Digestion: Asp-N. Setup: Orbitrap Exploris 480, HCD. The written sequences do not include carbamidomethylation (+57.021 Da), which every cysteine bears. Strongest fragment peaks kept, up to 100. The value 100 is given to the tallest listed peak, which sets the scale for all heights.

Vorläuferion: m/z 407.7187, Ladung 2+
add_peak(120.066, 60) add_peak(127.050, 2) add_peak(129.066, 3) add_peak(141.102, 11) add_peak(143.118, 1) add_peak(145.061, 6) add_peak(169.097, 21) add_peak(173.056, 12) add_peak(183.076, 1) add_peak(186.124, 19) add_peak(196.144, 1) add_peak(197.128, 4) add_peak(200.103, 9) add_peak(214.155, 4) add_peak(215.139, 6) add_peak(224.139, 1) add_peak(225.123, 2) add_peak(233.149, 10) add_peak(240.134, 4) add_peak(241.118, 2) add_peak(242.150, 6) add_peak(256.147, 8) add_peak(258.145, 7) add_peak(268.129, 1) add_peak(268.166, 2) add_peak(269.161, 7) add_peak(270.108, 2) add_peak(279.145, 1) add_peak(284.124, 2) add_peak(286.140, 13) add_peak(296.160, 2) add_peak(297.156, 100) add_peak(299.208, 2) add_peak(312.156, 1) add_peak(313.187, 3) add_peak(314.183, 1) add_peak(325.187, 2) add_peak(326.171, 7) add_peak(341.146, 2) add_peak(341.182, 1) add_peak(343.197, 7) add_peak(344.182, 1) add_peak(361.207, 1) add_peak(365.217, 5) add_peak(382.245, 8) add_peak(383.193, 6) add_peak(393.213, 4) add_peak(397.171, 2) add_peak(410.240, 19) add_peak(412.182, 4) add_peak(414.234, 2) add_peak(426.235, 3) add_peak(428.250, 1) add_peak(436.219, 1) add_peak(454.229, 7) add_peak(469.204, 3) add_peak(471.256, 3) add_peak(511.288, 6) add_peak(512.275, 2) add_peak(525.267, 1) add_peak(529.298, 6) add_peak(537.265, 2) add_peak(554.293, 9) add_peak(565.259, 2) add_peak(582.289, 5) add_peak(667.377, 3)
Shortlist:
1. DGLPAQLT [very strong, 99%]
Modifications: none; Precursor mass error: -0.5 ppm; Bond coverage: 6 of 7; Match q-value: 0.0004
Annotation: 120.066 is y1; 233.149 is y2; 361.207 is y3; 529.298 is y5; 173.056 is b2; 286.140 is b3; 383.193 is b4; 454.229 is b5; 582.289 is b6; 215.139 is y2-H2O; 343.197 is y3-H2O; 344.182 is y3-NH3; 414.234 is y4-H2O; 511.288 is y5-H2O; 512.275 is y5-NH3; 268.129 is b3-H2O; 436.219 is b5-H2O; 565.259 is b6-NH3; 145.061 is a2; 258.145 is a3; 426.235 is a5; 554.293 is a6; 268.166 is int GLP; 297.156 is int PAQ; 313.187 is int AQL; 410.240 is int LPAQ